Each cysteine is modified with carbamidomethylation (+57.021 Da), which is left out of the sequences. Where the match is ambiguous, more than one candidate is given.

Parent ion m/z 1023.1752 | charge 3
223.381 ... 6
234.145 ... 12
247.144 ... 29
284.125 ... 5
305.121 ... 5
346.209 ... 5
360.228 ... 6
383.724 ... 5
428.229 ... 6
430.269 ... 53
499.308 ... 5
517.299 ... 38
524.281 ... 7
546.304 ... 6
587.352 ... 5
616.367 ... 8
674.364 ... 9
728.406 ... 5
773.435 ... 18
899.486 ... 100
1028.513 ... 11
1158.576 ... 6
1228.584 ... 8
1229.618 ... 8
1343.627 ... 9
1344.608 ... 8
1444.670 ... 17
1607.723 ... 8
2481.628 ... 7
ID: VFIWQVPDNFTLYTDAEEPADVSPVSK
Match probability: 0.90
Elemental formula: C142H207N31O45
Monoisotopic mass: 3066.4862 Da
Intensity explained: 84%
Backbone bonds with an ion: 15 of 26
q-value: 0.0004
Measured neutral mass: 3066.504 Da
Stretches of unproven order: V1-F2, P7-L12, A16-E17, P19-D21, P24-V25, S26-K27
Fragment matches:
899.486,y9
430.269,y4
517.299,y5
247.144,b2
773.435,b6
1444.670,y14
234.145,y2
1028.513,y10
1343.627,y13
674.364,b5
1607.723,y15
1229.618,b10-NH3
616.367,y6
1228.584,y12
360.228,b3
546.304,b4
428.229,int(IWQ)
284.125,int(PAD)

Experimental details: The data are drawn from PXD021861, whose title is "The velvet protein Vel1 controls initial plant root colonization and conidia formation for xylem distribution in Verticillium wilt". The analysed material came from Verticillium dahliae JR2. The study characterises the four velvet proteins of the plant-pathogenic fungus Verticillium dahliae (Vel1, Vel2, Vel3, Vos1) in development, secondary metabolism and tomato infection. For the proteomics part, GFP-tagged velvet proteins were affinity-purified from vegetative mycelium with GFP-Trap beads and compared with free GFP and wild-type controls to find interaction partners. Sample details: strain: JR2; material: mycelium; medium: potato dextrose medium; time: 72 h growth; extract: GFP-Trap affinity pull-down. Enzymatic digestion was performed using trypsin. Spectrometer: Q Exactive HF. Charge deconvolution was applied to those fragments whose charge was readable.